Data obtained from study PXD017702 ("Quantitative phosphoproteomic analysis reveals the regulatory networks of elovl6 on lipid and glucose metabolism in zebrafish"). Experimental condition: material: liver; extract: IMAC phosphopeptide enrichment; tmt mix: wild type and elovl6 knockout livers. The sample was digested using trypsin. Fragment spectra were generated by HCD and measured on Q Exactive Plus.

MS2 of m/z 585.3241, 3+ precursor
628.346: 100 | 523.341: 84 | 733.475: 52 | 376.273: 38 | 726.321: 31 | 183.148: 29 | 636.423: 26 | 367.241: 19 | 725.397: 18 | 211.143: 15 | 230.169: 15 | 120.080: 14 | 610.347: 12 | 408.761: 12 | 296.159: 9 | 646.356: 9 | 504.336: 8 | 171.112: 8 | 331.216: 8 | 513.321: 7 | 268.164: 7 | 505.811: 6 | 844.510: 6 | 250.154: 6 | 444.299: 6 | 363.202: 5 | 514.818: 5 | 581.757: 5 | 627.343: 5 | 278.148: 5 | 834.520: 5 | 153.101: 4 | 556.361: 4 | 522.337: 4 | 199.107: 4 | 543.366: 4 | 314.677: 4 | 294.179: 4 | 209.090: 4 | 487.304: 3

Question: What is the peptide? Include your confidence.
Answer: {"(tmt)-TLS(ph)DPPTPLFK(tmt)": 0.99}

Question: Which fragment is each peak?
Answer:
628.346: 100 [b4-H3PO4] | 523.341: 84 [y2] | 733.475: 52 [y4] | 376.273: 38 [y1] | 726.321: 31 [b4] | 183.148: 29 [int PL-CO] | 636.423: 26 [y3] | 367.241: 19 [y4²⁺] | 725.397: 18 [b5-H3PO4] | 211.143: 15 [int PL] | 230.169: 15 [cleaved tag] | 120.080: 14 [F immonium] | 610.347: 12 [unassigned] | 408.761: 12 [y5-H2O²⁺] | 296.159: 9 [int PPT] | 646.356: 9 [unassigned] | 504.336: 8 [unassigned] | 171.112: 8 [int PT-CO] | 331.216: 8 [b1] | 513.321: 7 [b3-H3PO4] | 268.164: 7 [unassigned] | 505.811: 6 [y7-H2O²⁺] | 844.510: 6 [unassigned] | 250.154: 6 [unassigned] | 444.299: 6 [b2] | 363.202: 5 [unassigned] | 514.818: 5 [y7²⁺] | 581.757: 5 [unassigned] | 627.343: 5 [unassigned] | 278.148: 5 [int PPT-H2O] | 834.520: 5 [y5] | 153.101: 4 [unassigned] | 556.361: 4 [unassigned] | 522.337: 4 [unassigned] | 199.107: 4 [int PT] | 543.366: 4 [unassigned] | 314.677: 4 [unassigned] | 294.179: 4 [unassigned] | 209.090: 4 [unassigned] | 487.304: 3 [unassigned]